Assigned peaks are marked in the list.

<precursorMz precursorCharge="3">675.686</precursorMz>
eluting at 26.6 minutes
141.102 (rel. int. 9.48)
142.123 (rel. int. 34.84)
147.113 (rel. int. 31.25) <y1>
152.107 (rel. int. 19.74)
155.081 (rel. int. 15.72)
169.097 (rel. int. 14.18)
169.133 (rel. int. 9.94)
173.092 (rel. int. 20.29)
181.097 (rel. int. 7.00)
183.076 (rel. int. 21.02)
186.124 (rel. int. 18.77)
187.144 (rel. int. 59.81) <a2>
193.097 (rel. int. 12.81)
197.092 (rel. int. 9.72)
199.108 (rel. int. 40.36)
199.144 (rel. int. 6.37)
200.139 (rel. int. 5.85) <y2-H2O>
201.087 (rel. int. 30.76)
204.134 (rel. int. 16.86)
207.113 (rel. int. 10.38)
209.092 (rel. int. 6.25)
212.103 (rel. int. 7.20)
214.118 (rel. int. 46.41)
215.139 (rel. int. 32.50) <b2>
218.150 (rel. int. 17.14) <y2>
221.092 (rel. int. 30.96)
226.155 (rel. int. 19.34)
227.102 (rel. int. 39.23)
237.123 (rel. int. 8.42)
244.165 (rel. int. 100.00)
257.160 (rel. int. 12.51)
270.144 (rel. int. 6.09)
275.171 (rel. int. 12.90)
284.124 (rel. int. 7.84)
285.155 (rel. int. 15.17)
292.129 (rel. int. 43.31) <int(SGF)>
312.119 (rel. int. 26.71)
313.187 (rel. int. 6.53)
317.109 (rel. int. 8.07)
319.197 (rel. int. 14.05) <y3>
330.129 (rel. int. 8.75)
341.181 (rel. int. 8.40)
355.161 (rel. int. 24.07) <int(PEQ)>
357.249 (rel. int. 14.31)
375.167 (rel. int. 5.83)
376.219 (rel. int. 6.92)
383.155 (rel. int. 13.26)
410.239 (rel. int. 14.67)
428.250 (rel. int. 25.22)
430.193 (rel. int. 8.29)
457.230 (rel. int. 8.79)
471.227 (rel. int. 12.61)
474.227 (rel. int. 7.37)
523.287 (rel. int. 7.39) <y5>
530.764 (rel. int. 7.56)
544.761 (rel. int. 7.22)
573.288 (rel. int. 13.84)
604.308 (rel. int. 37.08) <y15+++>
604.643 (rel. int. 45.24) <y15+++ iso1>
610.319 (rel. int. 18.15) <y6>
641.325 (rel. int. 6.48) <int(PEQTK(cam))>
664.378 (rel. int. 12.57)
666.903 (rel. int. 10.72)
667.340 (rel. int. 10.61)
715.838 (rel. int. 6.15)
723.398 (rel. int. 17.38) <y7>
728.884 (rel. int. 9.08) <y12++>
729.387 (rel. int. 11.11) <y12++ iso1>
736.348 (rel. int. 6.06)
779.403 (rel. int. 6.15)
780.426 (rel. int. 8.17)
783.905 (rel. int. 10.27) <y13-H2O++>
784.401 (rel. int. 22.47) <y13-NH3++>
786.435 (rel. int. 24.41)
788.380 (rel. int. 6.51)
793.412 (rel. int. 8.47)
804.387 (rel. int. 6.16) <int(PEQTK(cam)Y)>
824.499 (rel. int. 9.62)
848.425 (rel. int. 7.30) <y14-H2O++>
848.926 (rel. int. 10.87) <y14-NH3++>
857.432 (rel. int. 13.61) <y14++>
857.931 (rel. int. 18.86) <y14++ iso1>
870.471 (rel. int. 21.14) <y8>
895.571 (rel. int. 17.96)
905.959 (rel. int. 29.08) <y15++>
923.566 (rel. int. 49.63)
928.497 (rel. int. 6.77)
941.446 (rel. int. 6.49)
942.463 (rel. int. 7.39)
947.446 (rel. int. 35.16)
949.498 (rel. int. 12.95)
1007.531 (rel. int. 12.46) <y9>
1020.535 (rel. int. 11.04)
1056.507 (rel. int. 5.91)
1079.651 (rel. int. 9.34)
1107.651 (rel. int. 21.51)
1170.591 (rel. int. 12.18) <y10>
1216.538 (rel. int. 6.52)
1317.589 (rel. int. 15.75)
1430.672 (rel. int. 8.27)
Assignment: LTPEQTK(cam)YHFLSGFTAK - 70%; or anything else - 30%

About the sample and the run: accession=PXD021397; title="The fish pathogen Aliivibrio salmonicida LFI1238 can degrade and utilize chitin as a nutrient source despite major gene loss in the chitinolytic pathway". The material is from Aliivibrio salmonicida LFI1238. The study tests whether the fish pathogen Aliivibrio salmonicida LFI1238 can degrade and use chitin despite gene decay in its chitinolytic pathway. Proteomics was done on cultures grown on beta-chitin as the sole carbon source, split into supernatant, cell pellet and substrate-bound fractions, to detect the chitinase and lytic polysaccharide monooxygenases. Experimental condition: strain: LFI1238; medium: minimal medium with 1% beta-chitin as sole carbon source; time: mid-exponential phase. Proteolysis was carried out with trypsin. How were the spectra acquired? On Q Exactive, using HCD.